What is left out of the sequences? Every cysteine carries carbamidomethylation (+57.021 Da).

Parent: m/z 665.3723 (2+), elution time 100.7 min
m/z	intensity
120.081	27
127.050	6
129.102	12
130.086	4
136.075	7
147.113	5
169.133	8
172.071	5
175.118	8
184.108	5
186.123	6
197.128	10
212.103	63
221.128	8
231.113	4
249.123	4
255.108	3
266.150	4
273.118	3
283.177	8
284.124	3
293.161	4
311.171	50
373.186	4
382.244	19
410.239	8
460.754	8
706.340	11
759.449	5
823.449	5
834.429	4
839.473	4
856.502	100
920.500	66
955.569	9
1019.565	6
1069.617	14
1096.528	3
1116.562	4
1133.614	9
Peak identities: 856.502 is y7-CH4SO, 920.500 is y7, 212.103 is int PN, 311.171 is b3, 120.081 is imm F, 382.244 is a4, 1069.617 is y9-CH4SO, 197.128 is b2, 1133.614 is y9, 955.569 is y8-CH4SO, 460.754 is y7²⁺, 283.177 is a3, 410.239 is b4, 169.133 is a2, 175.118 is y1, 1019.565 is y8, 184.108 is int PN-CO, 823.449 is y6, 759.449 is y6-CH4SO, 373.186 is int PFQ, 293.161 is b3-H2O
Putative peptide: VPNVPFQM[Oxidation]LLR
Match probability: 99%
Other contenders: n/a
Formula: C61H100N16O15S | Bond coverage: 5 of 10 | Precursor neutral mass: 1328.730 Da

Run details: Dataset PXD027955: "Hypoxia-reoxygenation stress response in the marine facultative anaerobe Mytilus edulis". The sample comes from Mytilus edulis. Sample details: material: digestive gland mitochondria; extract: phosphoprotein enrichment; treatment: hypoxia-reoxygenation (10 min anoxia, 15 min reoxygenation). For digestion, trypsin was used. Spectra were acquired on Q Exactive.